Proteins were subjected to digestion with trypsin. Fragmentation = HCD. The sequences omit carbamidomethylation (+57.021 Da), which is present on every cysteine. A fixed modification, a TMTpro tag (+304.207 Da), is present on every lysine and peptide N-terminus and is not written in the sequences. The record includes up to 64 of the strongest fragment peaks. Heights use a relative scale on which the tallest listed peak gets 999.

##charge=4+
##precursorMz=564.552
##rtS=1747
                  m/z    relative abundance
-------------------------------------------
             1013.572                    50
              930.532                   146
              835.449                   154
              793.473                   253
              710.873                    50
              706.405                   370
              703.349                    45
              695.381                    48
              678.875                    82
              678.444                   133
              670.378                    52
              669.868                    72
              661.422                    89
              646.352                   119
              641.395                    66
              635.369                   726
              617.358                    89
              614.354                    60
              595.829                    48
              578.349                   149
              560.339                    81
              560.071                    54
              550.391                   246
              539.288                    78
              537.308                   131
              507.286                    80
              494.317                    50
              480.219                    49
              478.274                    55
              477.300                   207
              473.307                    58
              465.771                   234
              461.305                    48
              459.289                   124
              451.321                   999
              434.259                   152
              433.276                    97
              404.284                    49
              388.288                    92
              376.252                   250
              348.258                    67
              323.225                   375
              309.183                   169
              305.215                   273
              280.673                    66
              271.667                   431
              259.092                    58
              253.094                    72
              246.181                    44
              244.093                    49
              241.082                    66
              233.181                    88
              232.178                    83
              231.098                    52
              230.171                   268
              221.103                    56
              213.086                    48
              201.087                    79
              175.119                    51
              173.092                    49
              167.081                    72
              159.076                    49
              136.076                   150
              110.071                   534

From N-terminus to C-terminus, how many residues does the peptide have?
Residues: 15.

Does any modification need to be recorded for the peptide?
Yes, the peptide carries oxidation on M10.

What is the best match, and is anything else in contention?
{"ATTGAEETLM[Oxidation]HDQVK": 0.99}

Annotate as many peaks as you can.
imm(H) = 110.07, int. TG = 159.08, int. AE-CO = 173.09, int. AE = 201.09, int. ET-H2O = 213.09, int. ET = 231.10, int. EE-H2O = 241.08, int. DQ = 244.09, int. HD = 253.09, int. EE = 259.09, cleaved tag = 305.22, a1 = 348.26, b1 = 376.25, y1 = 451.32, b2-H2O = 459.29, y5^2+ = 465.77, b2 = 477.30, int. HDQV = 480.22, y6-CH4SO^2+ = 507.29, y6^2+ = 539.29, y2 = 550.39, b3-H2O = 560.34, b3 = 578.35, y7^2+ = 595.83, y8-CH4SO^2+ = 614.35, b4-H2O = 617.36, b4 = 635.37, y8^2+ = 646.35, y3-NH3 = 661.42, y3 = 678.44, y9-CH4SO^2+ = 678.88, b5 = 706.41, y9^2+ = 710.87, y4 = 793.47, b6 = 835.45, y5 = 930.53, y6-CH4SO = 1013.57

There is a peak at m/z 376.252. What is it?
It is b1 at m/z 376.252: the first residue (A), charge 1+.

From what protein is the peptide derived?
Dual E2 ubiquitin-conjugating enzyme/E3 ubiquitin-protein ligase BIRC6 (BIRC6, Q9NR09), residues 4830 to 4844.

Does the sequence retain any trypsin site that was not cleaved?
Missed sites: 0.

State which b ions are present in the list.
b1, b2, b3, b4, b5 and b6.